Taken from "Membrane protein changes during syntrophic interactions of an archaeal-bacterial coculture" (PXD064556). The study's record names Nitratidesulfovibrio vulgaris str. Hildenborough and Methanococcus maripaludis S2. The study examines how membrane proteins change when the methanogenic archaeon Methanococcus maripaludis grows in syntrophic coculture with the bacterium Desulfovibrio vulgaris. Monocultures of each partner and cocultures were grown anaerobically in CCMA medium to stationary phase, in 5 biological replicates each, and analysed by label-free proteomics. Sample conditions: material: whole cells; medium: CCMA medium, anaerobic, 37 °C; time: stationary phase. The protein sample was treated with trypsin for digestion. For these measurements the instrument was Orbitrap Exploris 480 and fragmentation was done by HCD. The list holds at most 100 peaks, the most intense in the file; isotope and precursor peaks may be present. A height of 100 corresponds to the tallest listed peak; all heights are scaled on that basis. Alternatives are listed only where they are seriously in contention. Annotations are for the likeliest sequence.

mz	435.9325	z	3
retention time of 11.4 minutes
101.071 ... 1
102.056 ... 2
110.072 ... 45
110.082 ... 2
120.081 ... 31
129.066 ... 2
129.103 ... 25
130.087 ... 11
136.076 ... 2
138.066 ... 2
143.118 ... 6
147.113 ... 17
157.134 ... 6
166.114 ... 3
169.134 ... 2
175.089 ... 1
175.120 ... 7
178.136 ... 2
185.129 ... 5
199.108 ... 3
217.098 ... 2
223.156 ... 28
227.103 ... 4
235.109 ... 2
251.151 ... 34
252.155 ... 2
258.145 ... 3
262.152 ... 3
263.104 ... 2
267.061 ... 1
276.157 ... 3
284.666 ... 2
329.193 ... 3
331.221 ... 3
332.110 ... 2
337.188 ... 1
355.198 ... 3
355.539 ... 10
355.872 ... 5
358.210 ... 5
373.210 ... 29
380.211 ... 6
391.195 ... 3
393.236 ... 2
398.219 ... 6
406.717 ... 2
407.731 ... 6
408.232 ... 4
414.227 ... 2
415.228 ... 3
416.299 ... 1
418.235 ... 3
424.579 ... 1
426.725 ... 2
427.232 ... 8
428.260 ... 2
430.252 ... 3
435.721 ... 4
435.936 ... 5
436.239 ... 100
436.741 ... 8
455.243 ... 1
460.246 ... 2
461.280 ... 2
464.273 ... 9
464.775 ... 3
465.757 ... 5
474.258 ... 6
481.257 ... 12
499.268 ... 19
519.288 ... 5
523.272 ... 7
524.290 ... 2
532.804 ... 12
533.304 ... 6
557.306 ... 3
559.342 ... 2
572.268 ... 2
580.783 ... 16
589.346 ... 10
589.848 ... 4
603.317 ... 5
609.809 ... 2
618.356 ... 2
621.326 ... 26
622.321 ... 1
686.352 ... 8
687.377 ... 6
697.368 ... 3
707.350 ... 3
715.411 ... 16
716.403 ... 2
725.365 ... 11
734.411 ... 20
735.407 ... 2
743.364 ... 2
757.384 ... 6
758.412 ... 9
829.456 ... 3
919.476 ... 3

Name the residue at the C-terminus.
Arginine, written R.

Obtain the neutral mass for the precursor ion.
(m/z − 1.00728) × 3 = 1304.776 Da.

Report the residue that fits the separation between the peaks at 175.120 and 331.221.
Measured gap 156.101 versus residue mass 156.101: a match to arginine (R).

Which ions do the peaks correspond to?
* 175.120 = y1+
* 331.221 = y2+
* 166.114 = y2++
* 407.731 = y7++
* 464.273 = y8++
* 532.804 = y9++
* 355.539 = y9+++
* 589.346 = y10++
* 393.236 = y10+++
* 524.290 = y9-NH3++
* 430.252 = parent-NH3+++
* 110.072 = imm. H
* 355.872 = y9+++ M+1
* 408.232 = y7++ M+1
* 464.775 = y8++ M+1
* 533.304 = y9++ M+1
* 589.848 = y10++ M+1

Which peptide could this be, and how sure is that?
{"KLHIGPTLDRR": 0.99}
Likely interfering peptide: HLFTPEK (2+), giving y1+ 147.113, b2+ 251.151, y2+ 276.157, y3+ 373.210, b3+ 398.219, y4+ 474.258, b4+ 499.268, y5+ 621.326, b6+ 725.365, y6+ 734.411